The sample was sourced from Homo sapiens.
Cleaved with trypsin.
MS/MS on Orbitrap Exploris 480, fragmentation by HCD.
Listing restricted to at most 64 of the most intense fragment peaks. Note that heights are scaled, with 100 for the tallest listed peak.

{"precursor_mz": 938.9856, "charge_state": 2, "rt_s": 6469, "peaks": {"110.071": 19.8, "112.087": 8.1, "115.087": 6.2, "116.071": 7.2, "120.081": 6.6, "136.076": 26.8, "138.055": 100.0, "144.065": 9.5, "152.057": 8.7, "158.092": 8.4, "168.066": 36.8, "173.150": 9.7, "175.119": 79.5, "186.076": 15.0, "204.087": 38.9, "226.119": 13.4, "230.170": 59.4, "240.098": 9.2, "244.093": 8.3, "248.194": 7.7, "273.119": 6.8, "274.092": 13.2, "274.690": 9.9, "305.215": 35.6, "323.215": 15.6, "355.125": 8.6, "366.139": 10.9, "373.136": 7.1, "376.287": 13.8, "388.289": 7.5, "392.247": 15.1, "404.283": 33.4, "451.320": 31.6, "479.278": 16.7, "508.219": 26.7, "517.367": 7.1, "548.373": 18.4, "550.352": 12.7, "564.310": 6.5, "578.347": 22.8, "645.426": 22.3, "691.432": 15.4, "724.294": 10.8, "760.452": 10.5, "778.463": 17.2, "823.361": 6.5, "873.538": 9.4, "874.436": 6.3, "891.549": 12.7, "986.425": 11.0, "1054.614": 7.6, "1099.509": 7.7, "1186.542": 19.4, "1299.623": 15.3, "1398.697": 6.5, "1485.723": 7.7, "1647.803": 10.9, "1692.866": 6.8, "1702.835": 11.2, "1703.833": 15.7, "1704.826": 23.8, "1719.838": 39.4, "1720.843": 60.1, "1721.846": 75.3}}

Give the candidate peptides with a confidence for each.
[TMTpro]-SSVISIYVSESMDR
Probability correct: 0.99

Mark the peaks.
- y1, 175.119
- y4, 508.219
- y6, 724.294
- y7, 823.361
- y8, 986.425
- y9, 1099.509
- y10, 1186.542
- y11, 1299.623
- y12, 1398.697
- y13, 1485.723
- b1, 392.247
- b2, 479.278
- b3, 578.347
- b4, 691.432
- b5, 778.463
- b6, 891.549
- b7, 1054.614
- y1-NH3, 158.092
- y2-NH3, 273.119
- b5-H2O, 760.452
- b6-H2O, 873.538
- a3, 550.352
- imm R-NH3, 112.087
- imm Y, 136.076
- cleaved tag, 305.215

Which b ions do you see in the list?
b1, b2, b3, b4, b5, b6 and b7.

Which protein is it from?
Desmoglein-2 (DSG2, Q14126), residues 390 to 403.

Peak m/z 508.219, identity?
Ion: y4. m/z: 508.219. Corresponds to the last 4 residues (SMDR), charge 1+.